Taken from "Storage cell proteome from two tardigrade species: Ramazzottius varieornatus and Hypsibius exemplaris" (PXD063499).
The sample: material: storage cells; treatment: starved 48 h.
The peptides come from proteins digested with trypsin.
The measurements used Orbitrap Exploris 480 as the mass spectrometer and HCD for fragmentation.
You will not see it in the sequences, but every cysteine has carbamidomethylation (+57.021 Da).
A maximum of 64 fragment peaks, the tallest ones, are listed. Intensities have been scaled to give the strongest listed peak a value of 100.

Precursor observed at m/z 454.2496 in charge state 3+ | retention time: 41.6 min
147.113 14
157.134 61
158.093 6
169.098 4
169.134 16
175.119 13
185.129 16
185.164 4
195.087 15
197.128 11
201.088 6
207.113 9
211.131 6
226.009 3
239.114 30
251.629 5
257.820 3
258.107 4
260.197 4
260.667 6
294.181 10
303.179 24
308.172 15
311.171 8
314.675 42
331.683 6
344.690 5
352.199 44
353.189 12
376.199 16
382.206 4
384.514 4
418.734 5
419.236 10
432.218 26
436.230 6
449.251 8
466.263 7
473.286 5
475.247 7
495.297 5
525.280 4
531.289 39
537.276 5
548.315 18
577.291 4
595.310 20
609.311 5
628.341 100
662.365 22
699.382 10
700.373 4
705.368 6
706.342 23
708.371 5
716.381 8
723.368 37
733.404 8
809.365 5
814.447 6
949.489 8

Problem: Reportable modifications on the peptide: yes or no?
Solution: No, nothing to report.

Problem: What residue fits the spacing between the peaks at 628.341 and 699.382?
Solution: The spacing comes out at 71.041. That corresponds to alanine (A), residue mass 71.037.

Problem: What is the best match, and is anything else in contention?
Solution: THLPVNAPVEQR (secure, 99%)

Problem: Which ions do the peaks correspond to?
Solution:
158.093: y1-NH3
169.098: int AP
169.134: int PV-CO
175.119: y1
197.128: int PV
239.114: b2
258.107: int EQ
303.179: y2
311.171: int PVN
314.675: y5^2
331.683: b6^2
352.199: b3
382.206: int PVNA
432.218: y3
449.251: b4
531.289: y4
548.315: b5
628.341: y5
662.365: b6
699.382: y6
716.381: b7-NH3
733.404: b7

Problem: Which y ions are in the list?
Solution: y1, y2, y3, y4, y5 and y6.

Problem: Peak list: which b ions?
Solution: b2, b3, b4, b5, b6 and b7.

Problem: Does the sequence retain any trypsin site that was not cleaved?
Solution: Count: 0.